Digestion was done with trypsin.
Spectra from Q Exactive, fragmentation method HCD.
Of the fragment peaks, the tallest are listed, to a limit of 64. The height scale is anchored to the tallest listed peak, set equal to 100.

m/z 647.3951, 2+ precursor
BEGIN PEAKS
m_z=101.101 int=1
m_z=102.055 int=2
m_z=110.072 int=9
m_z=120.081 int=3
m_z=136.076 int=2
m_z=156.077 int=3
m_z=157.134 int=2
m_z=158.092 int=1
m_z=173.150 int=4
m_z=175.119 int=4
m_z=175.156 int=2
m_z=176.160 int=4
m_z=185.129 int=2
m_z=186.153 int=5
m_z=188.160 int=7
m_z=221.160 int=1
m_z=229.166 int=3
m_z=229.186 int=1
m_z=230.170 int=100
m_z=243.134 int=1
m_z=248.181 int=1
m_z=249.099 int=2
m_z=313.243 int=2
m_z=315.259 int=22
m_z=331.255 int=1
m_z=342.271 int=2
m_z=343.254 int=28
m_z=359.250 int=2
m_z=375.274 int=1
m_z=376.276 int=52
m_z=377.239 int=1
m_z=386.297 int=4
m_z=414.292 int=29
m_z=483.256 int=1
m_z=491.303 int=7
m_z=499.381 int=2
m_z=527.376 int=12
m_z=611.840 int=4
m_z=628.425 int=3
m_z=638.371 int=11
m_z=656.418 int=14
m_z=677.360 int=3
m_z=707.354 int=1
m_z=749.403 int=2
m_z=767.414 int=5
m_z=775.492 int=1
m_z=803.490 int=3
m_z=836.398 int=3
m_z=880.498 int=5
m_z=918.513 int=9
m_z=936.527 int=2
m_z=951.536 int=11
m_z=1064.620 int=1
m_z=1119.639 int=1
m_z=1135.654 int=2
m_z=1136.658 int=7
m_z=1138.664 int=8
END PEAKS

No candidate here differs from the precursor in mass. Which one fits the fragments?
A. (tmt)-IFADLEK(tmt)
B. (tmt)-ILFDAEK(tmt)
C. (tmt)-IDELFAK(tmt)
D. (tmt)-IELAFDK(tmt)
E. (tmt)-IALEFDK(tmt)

E, that is, (tmt)-IALEFDK(tmt). For the b and y ions, the match counts are 4 for A, 4 for B, 4 for C, 8 for D and 12 for E.

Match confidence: very strong, 99%
What each peak is:
102.06  E immonium
120.08  F immonium
157.13  internal AL-CO
185.13  internal AL
230.17  intact tag
243.13  internal LE
315.26  a1
343.25  b1
359.25  y1-NH3
376.28  y1
386.30  a2
414.29  b2
491.30  y2
499.38  a3
527.38  b3
628.43  a4
638.37  y3
656.42  b4
749.40  y4-H2O
767.41  y4
775.49  a5
803.49  b5
880.50  y5
918.51  b6
951.54  y6